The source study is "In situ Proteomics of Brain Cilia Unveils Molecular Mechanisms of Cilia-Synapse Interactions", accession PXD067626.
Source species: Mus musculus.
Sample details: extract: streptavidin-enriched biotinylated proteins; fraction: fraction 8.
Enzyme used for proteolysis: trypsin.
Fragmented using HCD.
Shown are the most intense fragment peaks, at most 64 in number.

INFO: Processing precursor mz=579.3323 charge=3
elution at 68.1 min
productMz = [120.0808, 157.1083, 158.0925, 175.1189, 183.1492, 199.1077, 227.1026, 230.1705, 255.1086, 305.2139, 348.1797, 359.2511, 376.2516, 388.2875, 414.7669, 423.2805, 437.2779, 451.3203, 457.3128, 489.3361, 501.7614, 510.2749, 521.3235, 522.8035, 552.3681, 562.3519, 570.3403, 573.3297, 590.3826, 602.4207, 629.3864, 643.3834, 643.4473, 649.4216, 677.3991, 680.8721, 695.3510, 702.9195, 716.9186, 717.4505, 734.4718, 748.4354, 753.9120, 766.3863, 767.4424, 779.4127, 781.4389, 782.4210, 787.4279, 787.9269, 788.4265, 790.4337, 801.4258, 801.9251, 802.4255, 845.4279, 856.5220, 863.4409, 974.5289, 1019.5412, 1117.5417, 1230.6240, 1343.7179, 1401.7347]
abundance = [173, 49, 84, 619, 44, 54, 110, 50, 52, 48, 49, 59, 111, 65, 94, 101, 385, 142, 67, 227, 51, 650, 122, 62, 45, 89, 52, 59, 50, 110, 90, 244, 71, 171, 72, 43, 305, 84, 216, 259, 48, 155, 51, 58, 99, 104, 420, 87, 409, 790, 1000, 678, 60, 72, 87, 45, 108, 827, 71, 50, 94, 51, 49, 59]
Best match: (+304.21)-ALIDRPAPFFER (99%)
Modified residues: a TMTpro tag on the N-terminus
Formula: C75[13C]7H127N19[15N]2O20
Theoretical neutral mass: 1734.9742 Da
Precursor error: +0.5 ppm
Matched intensity: 51%
Cleavages seen: 10 of 11
Taxon: Mus musculus
Residues the ladder does not order: P8-F9
Marked peaks: 863.44: y7; 510.27: y8++; 175.12: y1; 781.44: b11++; 437.28: b5++; 695.35: y5; 717.45: b4; 643.38: b9++; 489.34: b2; 716.92: b10++; 120.08: F immonium; 521.32: b7++; 376.25: b1; 602.42: b3; 856.52: b5-NH3; 1117.54: y9-NH3; 158.09: y1-NH3; 573.33: prec-H2O+++; 766.39: y6; 501.76: y8-NH3++; 1230.62: y10-NH3; 1019.54: y8; 1343.72: y11-NH3; 348.18: y5++; 157.11: y1-H2O; 305.21: whole tag; 845.43: y7-H2O; 680.87: y11++